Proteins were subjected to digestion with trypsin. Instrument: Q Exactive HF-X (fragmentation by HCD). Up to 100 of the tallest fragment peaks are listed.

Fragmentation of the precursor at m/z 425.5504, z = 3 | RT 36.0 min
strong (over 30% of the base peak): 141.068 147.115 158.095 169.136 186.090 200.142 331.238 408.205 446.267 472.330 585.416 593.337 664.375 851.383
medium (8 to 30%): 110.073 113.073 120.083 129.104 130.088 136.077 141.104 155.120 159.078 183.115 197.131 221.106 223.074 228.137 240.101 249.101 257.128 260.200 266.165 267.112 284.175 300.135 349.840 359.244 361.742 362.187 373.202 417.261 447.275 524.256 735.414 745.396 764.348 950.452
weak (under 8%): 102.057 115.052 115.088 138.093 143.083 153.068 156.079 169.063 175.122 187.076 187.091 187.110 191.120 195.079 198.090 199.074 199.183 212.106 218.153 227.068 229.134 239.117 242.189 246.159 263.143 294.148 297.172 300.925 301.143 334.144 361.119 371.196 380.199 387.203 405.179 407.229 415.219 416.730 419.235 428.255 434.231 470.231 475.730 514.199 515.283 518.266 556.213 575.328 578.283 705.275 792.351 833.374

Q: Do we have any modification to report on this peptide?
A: No reportable modification.

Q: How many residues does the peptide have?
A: 11 amino acid residues.

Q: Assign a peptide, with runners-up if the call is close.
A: NLPVSGEYMHK (confidence 99%)

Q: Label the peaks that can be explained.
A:
- 102.057: immonium E
- 110.073: immonium H
- 129.104: y1-H2O
- 130.088: y1-NH3
- 136.077: immonium Y
- 147.115: y1
- 200.142: a2
- 228.137: b2
- 266.165: y2-H2O
- 284.175: y2
- 349.840: y9+++
- 415.219: y3
- 470.231: int. PVSGE
- 475.730: y8++
- 524.256: y9++
- 578.283: y4
- 764.348: y6
- 833.374: y7-H2O
- 851.383: y7
- 950.452: y8
Probably mixed in: EHILLAR, 2+, precursor 426.26. Ions: y1 175.122, y2 246.159, b2 267.112, y3 359.244, b3 380.199, y4 472.330, y5 585.416